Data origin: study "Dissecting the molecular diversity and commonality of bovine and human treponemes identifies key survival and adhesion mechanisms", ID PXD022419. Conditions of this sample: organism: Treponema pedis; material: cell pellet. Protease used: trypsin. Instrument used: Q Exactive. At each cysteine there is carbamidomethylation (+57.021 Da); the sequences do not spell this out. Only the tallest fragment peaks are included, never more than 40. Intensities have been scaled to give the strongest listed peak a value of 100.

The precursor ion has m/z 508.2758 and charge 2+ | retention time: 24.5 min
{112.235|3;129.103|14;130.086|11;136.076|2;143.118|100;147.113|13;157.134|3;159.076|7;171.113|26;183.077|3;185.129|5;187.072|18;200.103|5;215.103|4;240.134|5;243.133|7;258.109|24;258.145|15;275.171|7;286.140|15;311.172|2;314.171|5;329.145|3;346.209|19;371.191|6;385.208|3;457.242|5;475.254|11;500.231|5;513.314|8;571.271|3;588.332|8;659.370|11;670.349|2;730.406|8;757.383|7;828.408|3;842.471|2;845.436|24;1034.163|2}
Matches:
1. AVDAALEAQK (prob. 99%)
PTMs: none
Molecular formula: C43H74N12O16
Theoretical neutral mass: 1014.5346 Da
Mass error: +2.4 ppm
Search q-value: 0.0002
From protein: Adenylate/guanylate cyclase catalytic (TPE_0017, S5ZR62)
Neutral mass: 1014.537 Da
Order taken from the database: A1-V2
Identified fragments: 129.103 -> y(1)-H2O; 130.086 -> y(1)-NH3; 143.118 -> a(2); 147.113 -> y(1); 157.134 -> int AL-CO; 159.076 -> int DA-CO; 171.113 -> b(2); 185.129 -> int AL; 187.072 -> int DA; 200.103 -> int AQ; 215.103 -> int VD; 243.133 -> int LE; 258.109 -> int DAA; 258.145 -> a(3); 275.171 -> y(2); 286.140 -> b(3); 314.171 -> int ALE; 329.145 -> int EAQ; 346.209 -> y(3); 371.191 -> int DAAL; 385.208 -> int AALE; 457.242 -> y(4)-H2O; 475.254 -> y(4); 588.332 -> y(5); 659.370 -> y(6); 670.349 -> b(7); 730.406 -> y(7); 828.408 -> y(8)-NH3; 845.436 -> y(8)